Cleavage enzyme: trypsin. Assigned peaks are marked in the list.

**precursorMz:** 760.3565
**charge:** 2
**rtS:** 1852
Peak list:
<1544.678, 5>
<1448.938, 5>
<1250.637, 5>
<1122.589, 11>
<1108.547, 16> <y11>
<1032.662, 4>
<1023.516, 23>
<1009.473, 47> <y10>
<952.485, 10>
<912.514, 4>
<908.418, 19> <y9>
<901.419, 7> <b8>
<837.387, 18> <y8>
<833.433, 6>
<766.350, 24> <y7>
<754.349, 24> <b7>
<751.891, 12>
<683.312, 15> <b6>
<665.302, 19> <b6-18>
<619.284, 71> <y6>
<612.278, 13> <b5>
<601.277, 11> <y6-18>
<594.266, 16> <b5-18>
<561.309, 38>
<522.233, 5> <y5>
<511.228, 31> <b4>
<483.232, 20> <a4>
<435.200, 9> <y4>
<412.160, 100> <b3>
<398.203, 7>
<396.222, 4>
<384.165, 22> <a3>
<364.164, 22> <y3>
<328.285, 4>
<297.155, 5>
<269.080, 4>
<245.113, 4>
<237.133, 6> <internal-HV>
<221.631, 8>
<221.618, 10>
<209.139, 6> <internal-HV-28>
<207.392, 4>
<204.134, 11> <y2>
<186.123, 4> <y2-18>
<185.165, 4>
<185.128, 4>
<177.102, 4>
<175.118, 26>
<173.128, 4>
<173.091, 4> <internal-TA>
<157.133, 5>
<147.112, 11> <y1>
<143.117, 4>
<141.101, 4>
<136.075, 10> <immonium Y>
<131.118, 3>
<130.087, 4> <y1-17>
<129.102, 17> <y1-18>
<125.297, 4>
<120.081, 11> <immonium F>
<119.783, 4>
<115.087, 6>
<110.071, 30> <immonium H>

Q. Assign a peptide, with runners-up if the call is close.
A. [-17.0265]-QYHVTAAFPSAC[+57.0215]GK, probability 99%

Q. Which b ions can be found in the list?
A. b3, b4, b5, b6, b7 and b8.

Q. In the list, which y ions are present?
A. y1, y2, y3, y4, y5, y6, y7, y8, y9, y10 and y11.